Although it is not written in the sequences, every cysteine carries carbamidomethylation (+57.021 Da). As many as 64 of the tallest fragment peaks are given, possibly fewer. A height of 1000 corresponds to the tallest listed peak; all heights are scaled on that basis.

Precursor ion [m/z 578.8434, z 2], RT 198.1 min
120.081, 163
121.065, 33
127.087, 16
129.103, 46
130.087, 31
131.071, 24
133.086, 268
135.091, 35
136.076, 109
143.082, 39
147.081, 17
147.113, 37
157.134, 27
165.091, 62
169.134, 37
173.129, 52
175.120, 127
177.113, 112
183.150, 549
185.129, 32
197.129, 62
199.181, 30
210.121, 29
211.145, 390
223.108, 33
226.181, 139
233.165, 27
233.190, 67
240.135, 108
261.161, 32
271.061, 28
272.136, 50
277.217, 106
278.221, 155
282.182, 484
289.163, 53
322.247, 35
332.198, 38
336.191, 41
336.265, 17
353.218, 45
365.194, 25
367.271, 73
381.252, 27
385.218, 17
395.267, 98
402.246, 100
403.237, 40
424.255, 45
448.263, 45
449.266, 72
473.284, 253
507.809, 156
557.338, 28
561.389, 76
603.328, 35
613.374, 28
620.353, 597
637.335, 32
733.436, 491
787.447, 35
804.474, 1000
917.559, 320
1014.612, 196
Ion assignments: y7+ = 804.474; y5+ = 620.353; internal PL-CO = 183.150; y6+ = 733.436; internal PLA = 282.182; internal PL = 211.145; y8+ = 917.559; y4+ = 473.284; y9+ = 1014.612; imm(F) = 120.081; y9++ = 507.809; y1+ = 175.120; b2+ = 240.135; y3+ = 402.246; internal PLAL = 395.267; y2+ = 289.163; y2-NH3+ = 272.136; b3+ = 353.218; b4+ = 424.255; internal ALFA = 403.237; b1+ = 143.082; internal ALF = 332.198; y5-NH3+ = 603.328; y7-NH3+ = 787.447; internal LA = 185.129; internal LF = 261.161; internal PLALFA = 613.374; internal LA-CO = 157.134; internal LF-CO = 233.165; y3-NH3+ = 385.218
Best hit: [+43.0058]-VPLALFALNR
Estimated probability: 99%
Modified residues: carbamylation on the N-terminus | Monoisotopic mass: 1155.6764 Da | Matched intensity: 74% | From protein: Xaa-Pro dipeptidase (PEPD, P12955) | Neutral mass: 1155.672 Da | Order not shown by the fragments: none

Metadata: The sample was obtained from Homo sapiens. The sample: run type: fraction series; strain: HEK293; material: cells; dose: 250 µg peptide; fraction: 04. The proteins had been digested by trypsin. Spectra were acquired by HCD fragmentation.